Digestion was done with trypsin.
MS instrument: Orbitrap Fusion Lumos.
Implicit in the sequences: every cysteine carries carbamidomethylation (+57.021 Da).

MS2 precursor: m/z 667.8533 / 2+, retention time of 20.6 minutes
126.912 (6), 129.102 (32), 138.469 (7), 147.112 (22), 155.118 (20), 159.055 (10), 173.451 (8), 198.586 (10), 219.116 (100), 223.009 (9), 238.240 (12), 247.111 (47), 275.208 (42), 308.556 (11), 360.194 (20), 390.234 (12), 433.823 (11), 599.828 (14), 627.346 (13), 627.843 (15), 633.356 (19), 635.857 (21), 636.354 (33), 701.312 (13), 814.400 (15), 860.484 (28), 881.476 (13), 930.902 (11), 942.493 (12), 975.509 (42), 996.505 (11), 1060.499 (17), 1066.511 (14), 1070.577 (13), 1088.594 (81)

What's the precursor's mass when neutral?
1333.692 Da, where the mass equals 2 times (m/z − 1.00728).

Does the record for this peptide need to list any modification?
Yes, the following: oxidation on M1.

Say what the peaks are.
y1-H2O 129.102; y1 147.112; a2 219.116; b2 247.111; y2 275.208; b3 360.194; y3 390.234; y5 633.356; precursor-CH4SO(2+) 635.857; precursor-CH4SO(2+) isotope 636.354; y7 860.484; b8-CH4SO 881.476; y8 975.509; b9-CH4SO 996.505; b9 1060.499; y9-H2O 1070.577; y9 1088.594

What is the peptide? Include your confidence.
M[+15.9949]VLDNLKDDKK 0.99

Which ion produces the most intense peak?
The signal at m/z 219.116 is annotated a2: the first 2 residues (MV), charge 1+, minus CO.

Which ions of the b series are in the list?
b2, b3 and b9.

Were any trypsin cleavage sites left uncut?
Cleavage was missed after K7 and K10, for a total of 2.

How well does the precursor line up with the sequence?
The m/z calculates to 667.8529, so the error is +0.7 ppm.